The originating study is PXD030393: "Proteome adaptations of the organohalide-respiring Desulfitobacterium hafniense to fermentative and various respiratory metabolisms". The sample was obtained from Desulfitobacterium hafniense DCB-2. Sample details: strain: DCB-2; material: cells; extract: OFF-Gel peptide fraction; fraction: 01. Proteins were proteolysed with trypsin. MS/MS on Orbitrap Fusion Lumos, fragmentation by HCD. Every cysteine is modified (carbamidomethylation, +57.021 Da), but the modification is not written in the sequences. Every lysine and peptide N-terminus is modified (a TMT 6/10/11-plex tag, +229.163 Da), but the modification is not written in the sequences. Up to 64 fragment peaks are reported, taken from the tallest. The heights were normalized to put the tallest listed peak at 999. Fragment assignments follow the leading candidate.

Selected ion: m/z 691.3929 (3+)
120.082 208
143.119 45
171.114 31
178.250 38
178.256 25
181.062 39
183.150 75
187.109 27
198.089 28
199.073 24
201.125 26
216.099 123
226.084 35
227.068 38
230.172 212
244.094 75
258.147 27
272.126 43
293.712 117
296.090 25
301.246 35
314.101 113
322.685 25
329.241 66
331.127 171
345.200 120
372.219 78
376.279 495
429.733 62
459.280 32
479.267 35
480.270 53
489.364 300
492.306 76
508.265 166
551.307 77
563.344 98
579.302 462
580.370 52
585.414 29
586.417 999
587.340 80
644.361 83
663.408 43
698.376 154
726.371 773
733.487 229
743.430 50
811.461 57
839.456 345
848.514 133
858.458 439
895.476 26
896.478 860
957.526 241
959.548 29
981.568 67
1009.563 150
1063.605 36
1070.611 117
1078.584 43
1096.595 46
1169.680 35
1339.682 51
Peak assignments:
mz,ion
376.279,y1+
489.364,y2+
586.417,y3+
293.712,y3++
733.487,y4+
848.514,y5+
1063.605,y7+
345.200,b1+
508.265,b2+
579.302,b3+
726.371,b4+
839.456,b5+
896.478,b6+
1009.563,b7+
1096.595,b8+
1339.682,b10+
959.548,y6-NH3+
1078.584,b8-H2O+
480.270,a2+
551.307,a3+
698.376,a4+
811.461,a5+
981.568,a7+
143.119,internal-LG-CO
171.114,internal-LG
198.089,internal-SQ-H2O
201.125,internal-LS
216.099,internal-SQ
244.094,internal-QD
258.147,internal-GLS
331.127,internal-SQD
120.082,imm. F
230.172,cleaved tag
Call: DYAFLGLSQDFPLK (0.99)
Formula: C93[13C]8H152N18[15N]2O26 | Matched intensity: 75% | Bond coverage: 13 of 13 | Protein: Type II secretion system protein E (Dhaf_3555, B8FQB2) | Location: 478-491 | Taxon: Desulfitobacterium hafniense | Order taken from the database: none